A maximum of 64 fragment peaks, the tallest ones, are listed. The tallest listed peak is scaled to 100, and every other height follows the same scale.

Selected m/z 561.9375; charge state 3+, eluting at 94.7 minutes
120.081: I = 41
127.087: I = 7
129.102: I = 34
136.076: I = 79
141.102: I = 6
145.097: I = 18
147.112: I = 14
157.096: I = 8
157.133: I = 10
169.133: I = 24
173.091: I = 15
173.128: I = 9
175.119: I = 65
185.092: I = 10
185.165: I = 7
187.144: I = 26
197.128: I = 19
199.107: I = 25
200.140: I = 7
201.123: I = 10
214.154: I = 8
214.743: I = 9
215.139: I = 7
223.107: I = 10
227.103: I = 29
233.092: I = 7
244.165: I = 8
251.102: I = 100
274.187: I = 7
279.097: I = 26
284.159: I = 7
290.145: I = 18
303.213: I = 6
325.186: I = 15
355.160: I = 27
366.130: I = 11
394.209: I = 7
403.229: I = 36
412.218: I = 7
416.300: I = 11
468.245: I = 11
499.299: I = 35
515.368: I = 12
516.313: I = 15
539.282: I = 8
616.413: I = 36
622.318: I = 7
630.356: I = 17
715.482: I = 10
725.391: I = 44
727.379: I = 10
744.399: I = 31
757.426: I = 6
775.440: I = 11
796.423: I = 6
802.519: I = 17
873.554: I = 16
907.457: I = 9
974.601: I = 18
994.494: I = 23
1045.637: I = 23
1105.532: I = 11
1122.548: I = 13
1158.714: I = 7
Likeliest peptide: DYSPVQSYNNLLDR [0.99]
Modifications: none
Calculated monoisotopic mass: 1682.7900 Da
Matched intensity: 41%
Bonds covered: 11 of 13
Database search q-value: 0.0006
Peak annotations: 136.076 imm(Y), 175.119 y1, 251.102 a2, 279.097 b2, 284.159 internal SPV, 290.145 y2, 325.186 internal PVQ, 366.130 b3, 403.229 y3, 412.218 internal SPVQ, 516.313 y4, 630.356 y5, 744.399 y6, 907.457 y7, 994.494 y8, 1105.532 y9-NH3, 1122.548 y9

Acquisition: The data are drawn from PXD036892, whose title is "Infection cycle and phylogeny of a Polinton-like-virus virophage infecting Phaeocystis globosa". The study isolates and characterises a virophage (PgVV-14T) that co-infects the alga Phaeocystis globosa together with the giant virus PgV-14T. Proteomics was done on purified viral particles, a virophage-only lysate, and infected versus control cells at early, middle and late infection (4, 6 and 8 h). Conditions of this sample: method: Q Exactive HF. enzyme=trypsin. Fragmented by HCD.